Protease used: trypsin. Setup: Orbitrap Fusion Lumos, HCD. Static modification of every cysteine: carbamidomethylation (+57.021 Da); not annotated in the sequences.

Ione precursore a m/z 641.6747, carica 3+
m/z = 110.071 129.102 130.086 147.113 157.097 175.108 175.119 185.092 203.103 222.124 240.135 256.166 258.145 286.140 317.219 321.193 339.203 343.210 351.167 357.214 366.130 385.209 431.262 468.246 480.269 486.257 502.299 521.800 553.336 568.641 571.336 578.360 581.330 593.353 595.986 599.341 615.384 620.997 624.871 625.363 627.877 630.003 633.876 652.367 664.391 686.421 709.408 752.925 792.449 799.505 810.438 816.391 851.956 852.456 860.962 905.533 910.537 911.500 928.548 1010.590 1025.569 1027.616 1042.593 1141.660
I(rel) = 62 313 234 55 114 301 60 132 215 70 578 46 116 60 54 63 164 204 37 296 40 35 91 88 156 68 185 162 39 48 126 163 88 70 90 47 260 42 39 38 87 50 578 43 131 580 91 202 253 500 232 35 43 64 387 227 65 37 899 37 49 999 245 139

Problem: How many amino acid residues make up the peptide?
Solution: Residues: 17.

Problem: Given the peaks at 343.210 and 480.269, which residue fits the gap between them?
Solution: Observed difference: 137.059. Matching residue: histidine (H). Residue mass: 137.059.

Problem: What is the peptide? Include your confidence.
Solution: {"TTTDSYIVHLQAIHPAR": "firm, 99%"}

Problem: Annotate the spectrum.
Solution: 110.071 (imm(H)), 175.108 (a2), 175.119 (y1), 185.092 (b2-H2O), 203.103 (b2), 286.140 (b3-H2O), 343.210 (y3), 366.130 (internal DSY), 480.269 (y4), 521.800 (y9++), 571.336 (y10++), 593.353 (y5), 627.877 (y11++), 664.391 (y6), 709.408 (y12++), 752.925 (y13++), 792.449 (y7), 810.438 (y14++), 851.956 (y15-H2O++), 852.456 (y15-NH3++), 860.962 (y15++), 905.533 (y8), 1025.569 (y9-NH3), 1042.593 (y9), 1141.660 (y10)

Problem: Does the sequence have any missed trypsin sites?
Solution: None were missed.

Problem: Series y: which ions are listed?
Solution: y1, y3, y4, y5, y6, y7, y8, y9, y10, y11, y12, y13, y14 and y15.

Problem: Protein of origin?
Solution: Cell envelope biogenesis protein LolA (CTM58_10055, A0A2M8TQ75), residues 127 to 143; number of other genes with the same peptide: 3.